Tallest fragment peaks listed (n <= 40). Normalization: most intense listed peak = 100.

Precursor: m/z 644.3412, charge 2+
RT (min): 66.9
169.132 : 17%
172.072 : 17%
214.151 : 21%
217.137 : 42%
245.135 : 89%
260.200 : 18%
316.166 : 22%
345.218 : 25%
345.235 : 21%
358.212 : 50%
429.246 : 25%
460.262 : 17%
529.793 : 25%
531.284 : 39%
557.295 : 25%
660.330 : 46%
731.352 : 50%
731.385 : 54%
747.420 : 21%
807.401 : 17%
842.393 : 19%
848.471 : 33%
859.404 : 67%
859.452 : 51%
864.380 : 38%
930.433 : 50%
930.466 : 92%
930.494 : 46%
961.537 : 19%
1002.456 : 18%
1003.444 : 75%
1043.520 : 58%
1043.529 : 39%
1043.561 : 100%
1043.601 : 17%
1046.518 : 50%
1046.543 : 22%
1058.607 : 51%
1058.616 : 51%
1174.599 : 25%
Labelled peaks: a2+ = 217.14, b2+ = 245.14, internal MLA = 316.17, y3+ = 345.22, b3+ = 358.21, b4+ = 429.25, y5+ = 531.28, y6+ = 660.33, y8-NH3+ = 842.39, y9+ = 930.47, y10+ = 1043.56, y11+ = 1174.60
Suggested sequence: IMLAQAEADGIR (almost certain, 99%)
Molecular formula: C54H94N16O18S; Calculated monoisotopic mass: 1286.6653 Da; Precursor mass error: +2.0 ppm; Protein's organism: Fasciola hepatica; Residues the ladder does not order: Q5-A6, A8-D9, G10-R12

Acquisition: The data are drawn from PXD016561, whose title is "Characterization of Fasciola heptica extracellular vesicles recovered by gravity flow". The specimen is from Fasciola hepatica. Sample details: material: extracellular vesicles from excretory-secretory products; time: adult stage, 5 h culture; extract: gravity flow dialysis isolation. Cleaved with trypsin.